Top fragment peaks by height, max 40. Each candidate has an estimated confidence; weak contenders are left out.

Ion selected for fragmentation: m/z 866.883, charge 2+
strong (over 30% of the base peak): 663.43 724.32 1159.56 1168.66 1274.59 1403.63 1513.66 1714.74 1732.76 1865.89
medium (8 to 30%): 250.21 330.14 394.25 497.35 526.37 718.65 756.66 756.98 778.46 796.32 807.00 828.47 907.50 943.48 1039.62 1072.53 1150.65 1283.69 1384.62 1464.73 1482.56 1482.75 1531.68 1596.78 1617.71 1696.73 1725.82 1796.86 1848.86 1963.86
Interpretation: NSQEDSEDSEDK(+4.03)DVK(+4.03) (confidence 0.99)
Modifications: a SILAC label on K12 and a SILAC label on K15
Formula: C66H97[2H]8N19O35
Theoretical neutral mass: 1731.7523 Da
Backbone bonds with an ion: 8 of 14
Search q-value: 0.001
Protein: Nuclear ubiquitous casein and cyclin-dependent kinase substrate 1 (NUCKS1, Q9H1E3)
Position in protein: 53-67
Assignments: y2 250.21 | y4 497.35 | y8 943.48 | y9 1072.53 | y10 1159.56 | y11 1274.59 | y12 1403.63 | y13 1531.68 | b3 330.14 | prec 1732.76

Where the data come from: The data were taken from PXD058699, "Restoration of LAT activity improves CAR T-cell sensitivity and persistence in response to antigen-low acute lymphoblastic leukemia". The sample was taken from Homo sapiens. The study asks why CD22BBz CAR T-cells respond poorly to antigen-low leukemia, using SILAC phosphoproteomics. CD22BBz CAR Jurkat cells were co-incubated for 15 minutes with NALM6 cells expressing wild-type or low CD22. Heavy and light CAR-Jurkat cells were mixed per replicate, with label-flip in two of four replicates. The protease used was trypsin. Acquired on Q Exactive HF-X. Where isotope peaks gave a fragment's charge, it was converted to its singly charged m/z.